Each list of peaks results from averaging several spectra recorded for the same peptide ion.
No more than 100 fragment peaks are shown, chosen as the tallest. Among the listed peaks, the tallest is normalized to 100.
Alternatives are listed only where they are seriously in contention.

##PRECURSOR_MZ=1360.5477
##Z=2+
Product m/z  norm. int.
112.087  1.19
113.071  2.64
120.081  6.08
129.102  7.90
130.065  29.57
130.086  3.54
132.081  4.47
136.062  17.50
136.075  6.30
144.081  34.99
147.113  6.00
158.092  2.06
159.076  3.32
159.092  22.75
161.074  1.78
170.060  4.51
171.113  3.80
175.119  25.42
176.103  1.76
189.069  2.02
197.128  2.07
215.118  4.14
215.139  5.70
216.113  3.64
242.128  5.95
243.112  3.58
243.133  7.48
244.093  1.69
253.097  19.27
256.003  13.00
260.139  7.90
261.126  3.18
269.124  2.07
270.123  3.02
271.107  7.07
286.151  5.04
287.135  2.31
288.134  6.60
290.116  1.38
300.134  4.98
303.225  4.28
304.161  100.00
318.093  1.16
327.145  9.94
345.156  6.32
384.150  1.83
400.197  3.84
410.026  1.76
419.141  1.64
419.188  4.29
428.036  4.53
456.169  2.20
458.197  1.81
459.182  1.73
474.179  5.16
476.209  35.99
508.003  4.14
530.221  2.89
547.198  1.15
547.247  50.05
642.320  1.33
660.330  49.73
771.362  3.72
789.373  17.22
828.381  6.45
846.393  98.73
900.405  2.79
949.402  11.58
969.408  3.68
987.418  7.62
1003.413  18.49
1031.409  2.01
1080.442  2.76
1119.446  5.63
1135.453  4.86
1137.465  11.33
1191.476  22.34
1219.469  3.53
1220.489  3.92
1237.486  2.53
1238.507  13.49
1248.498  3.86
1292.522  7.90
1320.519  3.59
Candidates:
1. QVIDASH[+79.9663]AEGKWT[+79.9663]GMCGELAGDER | toss-up, 55%
2. QVIDAS[+79.9663]H[+79.9663]AEGKWTGMCGELAGDER | toss-up, 40%
From protein: Phosphoenolpyruvate-protein phosphotransferase (ptsI, P08839)
Species: Escherichia coli
Peak labels (first sequence): 112.087 (Imm-R-NH3), 158.092 (y1-NH3+), 159.076 (AS internal), 159.092 (Imm-W), 161.074 (GM-CO internal), 175.119 (y1+), 189.069 (GM internal), 215.139 (EL-CO internal), 243.133 (EL internal), 244.093 (AGD internal), 286.151 (y2-H2O+), 287.135 (y2-NH3+), 304.161 (y2+), 419.188 (y3+), 458.197 (y4-H2O+), 459.182 (y4-NH3+), 476.209 (y4+), 530.221 (y5-NH3+), 547.247 (y5+), 642.320 (y6-H2O+), 660.330 (y6+), 771.362 (y7-H2O+), 789.373 (y7+), 828.381 (y8-H2O+), 846.393 (y8+), 949.402 (y9+), 1003.413 (a9+), 1031.409 (b9+), 1080.442 (y10+), 1119.446 (y11-H2O+), 1137.465 (y11+)

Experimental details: Sample species: Escherichia coli. The fragments were produced by HCD.